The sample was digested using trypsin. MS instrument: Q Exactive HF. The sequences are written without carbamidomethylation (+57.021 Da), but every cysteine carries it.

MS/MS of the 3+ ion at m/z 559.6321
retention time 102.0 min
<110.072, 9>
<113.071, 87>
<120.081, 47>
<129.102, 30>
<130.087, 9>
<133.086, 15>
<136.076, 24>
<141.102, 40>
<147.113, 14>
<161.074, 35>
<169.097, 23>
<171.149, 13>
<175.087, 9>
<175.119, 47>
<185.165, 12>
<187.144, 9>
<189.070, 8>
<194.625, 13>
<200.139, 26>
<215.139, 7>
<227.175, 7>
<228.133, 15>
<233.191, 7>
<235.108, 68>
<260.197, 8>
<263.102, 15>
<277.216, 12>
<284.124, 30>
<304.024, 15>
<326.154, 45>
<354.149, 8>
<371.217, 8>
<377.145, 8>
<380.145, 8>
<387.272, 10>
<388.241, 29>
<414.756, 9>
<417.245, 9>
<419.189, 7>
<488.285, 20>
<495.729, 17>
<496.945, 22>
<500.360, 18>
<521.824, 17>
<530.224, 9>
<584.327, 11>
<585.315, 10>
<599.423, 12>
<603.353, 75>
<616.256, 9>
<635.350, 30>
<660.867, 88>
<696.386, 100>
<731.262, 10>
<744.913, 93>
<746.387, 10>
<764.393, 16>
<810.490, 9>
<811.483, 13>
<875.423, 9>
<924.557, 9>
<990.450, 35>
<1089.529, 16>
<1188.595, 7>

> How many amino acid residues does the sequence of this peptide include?
Peptide length = 15 residues.

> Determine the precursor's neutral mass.
It is 1675.874 Da, since (m/z − 1.00728) × 3 gives that value.

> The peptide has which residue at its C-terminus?
Arginine, i.e. R.

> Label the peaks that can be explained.
175.119 → y1 +R
388.241 → y3 +GR
194.625 → y3(2+)
414.756 → y7(2+)
521.824 → y9(2+) +TL
603.353 → y10(2+) +Y
660.867 → y11(2+) +D
696.386 → y12(2+) +A
744.913 → y13(2+) +P
496.945 → y13(3+)
189.070 → b2 +GM
371.217 → y3-17
584.327 → y5-18
585.315 → y5-17
810.490 → y7-18
811.483 → y7-17
924.557 → y8-17
161.074 → a2
141.102 → int(PA-28)
169.097 → int(PA)
187.144 → int(TL-28)
215.139 → int(TL)
227.175 → int(LL)
284.124 → int(PAD)
380.145 → int(DYT)
136.076 → imm. Y

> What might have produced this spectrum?
GMPADYTLLLVDGRR - 99%